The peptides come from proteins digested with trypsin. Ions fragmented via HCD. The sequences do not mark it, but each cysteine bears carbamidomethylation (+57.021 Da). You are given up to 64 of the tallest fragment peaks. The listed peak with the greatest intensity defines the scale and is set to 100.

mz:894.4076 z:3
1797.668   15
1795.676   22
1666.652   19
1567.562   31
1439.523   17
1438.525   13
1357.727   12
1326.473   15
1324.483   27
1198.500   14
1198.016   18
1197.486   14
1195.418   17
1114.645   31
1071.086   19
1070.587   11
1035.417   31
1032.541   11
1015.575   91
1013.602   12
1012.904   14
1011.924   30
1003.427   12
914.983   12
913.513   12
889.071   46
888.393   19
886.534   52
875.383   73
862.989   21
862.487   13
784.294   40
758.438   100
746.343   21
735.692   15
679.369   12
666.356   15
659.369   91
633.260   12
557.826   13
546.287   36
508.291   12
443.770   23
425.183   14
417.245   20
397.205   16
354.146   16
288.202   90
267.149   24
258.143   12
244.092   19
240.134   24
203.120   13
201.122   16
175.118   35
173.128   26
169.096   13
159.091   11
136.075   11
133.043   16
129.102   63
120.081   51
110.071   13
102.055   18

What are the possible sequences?
(pyro)-QYSDRLECCENEVEKVIEEIR
Posterior probability: 0.99
Competing matches: -

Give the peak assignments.
102.055 (imm. E), 133.043 (imm. C(cam)), 136.075 (imm. Y), 175.118 (y1+), 240.134 (internal-EK-H2O), 244.092 (internal-EN), 258.143 (internal-EK), 288.202 (y2+), 417.245 (y3+), 443.770 (y7++), 508.291 (y8++), 546.287 (y4+), 557.826 (y9++), 633.260 (b5+), 659.369 (y5+), 679.369 (y11++), 746.343 (b6+), 758.438 (y6+), 784.294 (b12++), 875.383 (b7+), 886.534 (y7+), 1011.924 (b16++), 1015.575 (y8+), 1035.417 (b8+), 1114.645 (y9+), 1324.483 (b10+), 1357.727 (y11+), 1438.525 (b11+), 1439.523 (b11+ iso1), 1567.562 (b12+), 1666.652 (b13+), 1795.676 (b14+)